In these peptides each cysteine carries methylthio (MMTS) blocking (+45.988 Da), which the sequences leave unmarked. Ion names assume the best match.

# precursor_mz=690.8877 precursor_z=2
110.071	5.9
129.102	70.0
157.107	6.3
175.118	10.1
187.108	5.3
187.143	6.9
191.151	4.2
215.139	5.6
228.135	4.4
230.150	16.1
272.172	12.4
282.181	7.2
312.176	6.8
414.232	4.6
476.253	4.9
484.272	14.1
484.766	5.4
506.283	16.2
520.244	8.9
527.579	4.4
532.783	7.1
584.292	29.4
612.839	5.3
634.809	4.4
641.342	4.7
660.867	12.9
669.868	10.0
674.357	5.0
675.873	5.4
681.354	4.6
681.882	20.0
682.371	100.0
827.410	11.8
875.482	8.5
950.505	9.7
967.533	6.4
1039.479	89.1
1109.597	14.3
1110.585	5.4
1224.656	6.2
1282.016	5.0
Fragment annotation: 175.118 y1, 272.172 y2, 506.283 y4, 967.533 y8, 484.272 y8^2, 641.342 y11^2, 187.108 b2, 414.232 b4, 875.482 b8, 1109.597 b10, 157.107 y1-18, 950.505 y8-17, 532.783 y9-17^2, 282.181 b3-18, 681.882 p-18^2, 682.371 p-17^2, 228.135 internal-LN, 110.071 imm(H)
Top hit: VSLNPAHRPHPR (0.99)
Modifications: none | Chemical formula: C60H97N23O15

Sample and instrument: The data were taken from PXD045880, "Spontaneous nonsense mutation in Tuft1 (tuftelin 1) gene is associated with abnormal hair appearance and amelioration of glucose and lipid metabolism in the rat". Organism(s): Rattus norvegicus. Experimental condition: strain: BXH6 recombinant inbred; material: liver; genotype: Tuft1 nonsense mutant. For digestion, trypsin was used. Instrument and fragmentation method: Orbitrap Exploris 480, HCD.